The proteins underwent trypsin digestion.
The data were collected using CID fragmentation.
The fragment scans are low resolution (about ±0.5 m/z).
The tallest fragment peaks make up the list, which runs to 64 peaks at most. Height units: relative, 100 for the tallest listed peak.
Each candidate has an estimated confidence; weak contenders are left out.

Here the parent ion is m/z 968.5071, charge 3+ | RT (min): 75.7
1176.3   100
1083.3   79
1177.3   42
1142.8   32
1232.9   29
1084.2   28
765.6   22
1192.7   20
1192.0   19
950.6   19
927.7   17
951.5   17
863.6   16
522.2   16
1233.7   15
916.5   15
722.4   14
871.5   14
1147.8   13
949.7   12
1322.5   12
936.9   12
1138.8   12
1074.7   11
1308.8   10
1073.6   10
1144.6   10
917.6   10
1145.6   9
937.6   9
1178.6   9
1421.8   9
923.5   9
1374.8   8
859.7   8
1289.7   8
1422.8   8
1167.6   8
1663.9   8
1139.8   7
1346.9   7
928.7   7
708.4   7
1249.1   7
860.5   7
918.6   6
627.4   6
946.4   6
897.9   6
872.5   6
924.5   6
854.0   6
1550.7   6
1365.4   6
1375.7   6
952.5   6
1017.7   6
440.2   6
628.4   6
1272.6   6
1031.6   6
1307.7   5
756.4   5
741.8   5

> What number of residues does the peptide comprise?
25 residues in total.

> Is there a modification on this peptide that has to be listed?
No.

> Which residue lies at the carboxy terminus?
Residue: arginine (R).

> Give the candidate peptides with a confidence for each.
VLNLLGEPVDNKEPIQASDYWPIHR (prob. 0.99)

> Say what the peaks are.
522.2 [y4+], 708.4 [y5+], 871.5 [y6+], 1073.6 [y8+], 1144.6 [y9+], 1272.6 [y10+], 741.8 [y12++], 927.7 [y15++], 1083.3 [y18++], 1147.8 [y19++], 765.6 [y19+++], 1176.3 [y20++], 1232.9 [y21++], 897.9 [y23+++], 440.2 [b4+], 1421.8 [b13+], 916.5 [b17++], 1192.0 [b21++], 1365.4 [b24++], 950.6 [b18-H2O++], 722.4 [b7-NH3+ or y18+++], 872.5 [y6+ isotope], 1422.8 [b13+ isotope]

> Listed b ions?
b4, b13, b17, b21 and b24.